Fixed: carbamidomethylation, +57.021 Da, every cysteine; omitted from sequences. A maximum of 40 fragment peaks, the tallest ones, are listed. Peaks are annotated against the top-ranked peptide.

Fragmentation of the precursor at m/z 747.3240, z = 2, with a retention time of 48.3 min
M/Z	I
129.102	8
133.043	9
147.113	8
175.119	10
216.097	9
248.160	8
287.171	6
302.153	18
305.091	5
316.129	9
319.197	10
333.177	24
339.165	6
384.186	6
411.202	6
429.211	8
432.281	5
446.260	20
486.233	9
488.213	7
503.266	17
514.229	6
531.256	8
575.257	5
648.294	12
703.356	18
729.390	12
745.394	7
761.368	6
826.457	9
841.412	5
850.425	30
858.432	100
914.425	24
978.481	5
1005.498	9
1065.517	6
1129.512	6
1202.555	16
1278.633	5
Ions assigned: 850.43: y8-CH4SO | 914.43: y8 | 319.20: y3 | 133.04: imm C(cam) | 248.16: y2 | 147.11: y1 | 129.10: y1-H2O | 1065.52: y11-CH4SO | 1129.51: y11 | 978.48: y10-CH4SO
Putative IDs:
1. FGCSGAPSYTM[Oxidation]ATK (strong)
Elemental formula: C63H96N16O22S2
Mass error: +0.5 ppm
Backbone bonds with an ion: 5 of 13
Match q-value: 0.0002
Protein: Outer dense fiber protein 3 (g.8452, A0A1B6FKW1)

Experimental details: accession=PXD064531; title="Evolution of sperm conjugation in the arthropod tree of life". Sample conditions: organism: Cuerna striata; material: spermatostyles (pooled from several males); extract: SDS-PAGE gel slice, in-gel tryptic digest; fraction: gel slice 4. Enzymatic digestion was performed using trypsin. The measurements were made on Orbitrap Fusion Lumos.